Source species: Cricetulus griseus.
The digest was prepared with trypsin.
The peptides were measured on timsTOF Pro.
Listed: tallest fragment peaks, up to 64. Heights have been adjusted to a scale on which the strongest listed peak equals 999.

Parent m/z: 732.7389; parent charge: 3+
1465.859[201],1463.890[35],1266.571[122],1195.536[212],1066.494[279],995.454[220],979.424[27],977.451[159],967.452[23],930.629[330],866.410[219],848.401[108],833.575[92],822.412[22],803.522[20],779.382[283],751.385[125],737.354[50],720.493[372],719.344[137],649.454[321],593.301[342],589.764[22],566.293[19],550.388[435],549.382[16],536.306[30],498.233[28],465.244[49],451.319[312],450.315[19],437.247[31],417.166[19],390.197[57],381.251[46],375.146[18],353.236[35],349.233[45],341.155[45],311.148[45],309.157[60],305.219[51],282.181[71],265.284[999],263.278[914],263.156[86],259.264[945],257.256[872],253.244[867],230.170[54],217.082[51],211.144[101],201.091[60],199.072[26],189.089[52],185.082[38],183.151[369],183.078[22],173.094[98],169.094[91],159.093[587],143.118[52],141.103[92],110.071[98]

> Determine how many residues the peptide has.
It contains 14 residues.

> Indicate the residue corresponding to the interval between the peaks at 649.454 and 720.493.
The interval measures 71.039 and matches alanine (A), residue mass 71.037.

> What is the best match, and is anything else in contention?
[TMTpro]-C[Carbamidomethyl]QWSEAEAPLAVVK[TMTpro] (confidence 99%)

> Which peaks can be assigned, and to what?
- 159.093: W immonium
- 550.388: y2
- 720.493: y4
- 593.301: b2
- 930.629: y6
- 649.454: y3
- 451.319: y1
- 779.382: b3
- 1066.494: b6
- 995.454: b5
- 866.410: b4
- 1195.536: b7
- 977.451: b5-H2O
- 751.385: a3
- 1266.571: b8
- 848.401: b4-H2O
- 833.575: y5
- 282.181: APL internal
- 465.244: b1
- 381.251: PLAV internal
- 437.247: a1

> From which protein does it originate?
Scaffold attachment factor B2 (I79_008199, G3HCI7), residues 292 to 305 (not unique: other genes encoding it, 3).

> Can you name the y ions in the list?
y1, y2, y3, y4, y5 and y6.

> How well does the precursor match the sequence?
The error is +2.0 ppm, given a calculated m/z of 732.7375.